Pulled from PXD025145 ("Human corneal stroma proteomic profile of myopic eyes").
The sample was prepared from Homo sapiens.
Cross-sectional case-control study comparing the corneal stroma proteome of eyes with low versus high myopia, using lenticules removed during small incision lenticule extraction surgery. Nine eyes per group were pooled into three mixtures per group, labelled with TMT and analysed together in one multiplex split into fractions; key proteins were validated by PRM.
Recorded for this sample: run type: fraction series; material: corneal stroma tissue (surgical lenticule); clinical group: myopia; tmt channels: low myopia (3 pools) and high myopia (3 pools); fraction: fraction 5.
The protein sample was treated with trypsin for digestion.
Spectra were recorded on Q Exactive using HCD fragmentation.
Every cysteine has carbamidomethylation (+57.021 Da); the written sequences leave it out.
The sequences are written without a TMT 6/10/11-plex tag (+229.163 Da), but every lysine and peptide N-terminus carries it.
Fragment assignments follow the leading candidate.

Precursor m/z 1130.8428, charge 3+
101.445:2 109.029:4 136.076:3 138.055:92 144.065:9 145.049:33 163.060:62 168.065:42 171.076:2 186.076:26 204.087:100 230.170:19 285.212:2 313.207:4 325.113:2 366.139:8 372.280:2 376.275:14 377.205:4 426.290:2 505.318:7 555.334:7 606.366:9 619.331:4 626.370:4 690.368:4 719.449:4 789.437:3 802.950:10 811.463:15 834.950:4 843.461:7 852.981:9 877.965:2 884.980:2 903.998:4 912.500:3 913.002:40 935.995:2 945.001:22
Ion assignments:
136.076,imm(Y)
138.055,HexNAc fragment oxonium
144.065,HexNAc fragment oxonium
168.065,HexNAc-2H2O oxonium
186.076,HexNAc-H2O oxonium
204.087,HexNAc oxonium
230.170,whole tag
366.139,HexHexNAc oxonium
376.275,y1
377.205,b1
426.290,b2-CH4SO
505.318,y2
555.334,b3-CH4SO
606.366,y3
619.331,b3
626.370,b4-CH4SO
690.368,b4
719.449,y4
789.437,b5-CH4SO
843.461,Y0 2+
945.001,Y1 2+
Sequence: M(ox)LEAYN(HexNAc2Hex8)LTEK at M+2 (confidence 0.90)
Formula: C133[13C]8H232N16[15N]2O73S; Calculated mass: 3387.4925 Da; Matched intensity: 66%; Measured neutral mass: 3389.507 Da (M+2 peak); Order not shown by the fragments: L2-E3, Y5-N6